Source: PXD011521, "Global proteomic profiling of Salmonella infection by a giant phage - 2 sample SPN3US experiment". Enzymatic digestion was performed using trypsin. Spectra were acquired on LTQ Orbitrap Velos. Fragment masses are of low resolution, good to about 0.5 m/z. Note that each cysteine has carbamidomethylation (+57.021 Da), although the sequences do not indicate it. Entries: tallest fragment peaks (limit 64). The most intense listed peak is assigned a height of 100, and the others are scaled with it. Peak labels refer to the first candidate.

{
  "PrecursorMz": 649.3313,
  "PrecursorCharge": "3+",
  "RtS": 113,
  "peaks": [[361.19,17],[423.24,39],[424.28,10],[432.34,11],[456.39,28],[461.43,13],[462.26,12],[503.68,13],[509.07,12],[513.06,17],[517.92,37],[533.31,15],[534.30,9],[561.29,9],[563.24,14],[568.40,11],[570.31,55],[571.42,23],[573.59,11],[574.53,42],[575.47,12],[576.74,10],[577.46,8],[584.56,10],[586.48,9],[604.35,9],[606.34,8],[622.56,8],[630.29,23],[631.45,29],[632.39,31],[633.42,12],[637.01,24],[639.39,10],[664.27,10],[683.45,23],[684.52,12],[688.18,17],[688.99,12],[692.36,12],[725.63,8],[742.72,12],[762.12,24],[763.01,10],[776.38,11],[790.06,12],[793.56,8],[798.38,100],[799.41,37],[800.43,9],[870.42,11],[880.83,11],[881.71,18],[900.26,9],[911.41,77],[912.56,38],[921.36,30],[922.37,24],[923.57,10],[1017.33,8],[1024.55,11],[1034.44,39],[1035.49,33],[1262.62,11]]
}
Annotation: y3 (423.24) | y4 (570.31) | y5 (683.45) | y6 (798.38) | y7 (911.41) | y7(2+) (456.39) | y8 (1024.55) | y8(2+) (513.06) | y9(2+) (576.74) | y11(2+) (692.36) | y12(2+) (742.72) | y14(2+) (880.83) | b5 (563.24) | b6 (664.27) | b7 (793.56) | b8 (921.36) | b8(2+) (461.43) | b9 (1034.44) | b9(2+) (517.92) | b10(2+) (574.53) | b11 (1262.62) | b13(2+) (762.12) | b15(2+) (900.26) | b7-NH3 (776.38) | b11-H2O(2+) (622.56) | y3 iso1 (424.28) | y4 iso1 (571.42) | y5 iso1 (684.52) | y6 iso1 (799.41) | y7 iso1 (912.56) | b9 iso1 (1035.49)
Likeliest peptide: ALNYTTEQILDLFFEK isolated at M+1
Confidence in the match: 80%
Lower-ranked matches: ALDYTTEQILDLFFEK, 10%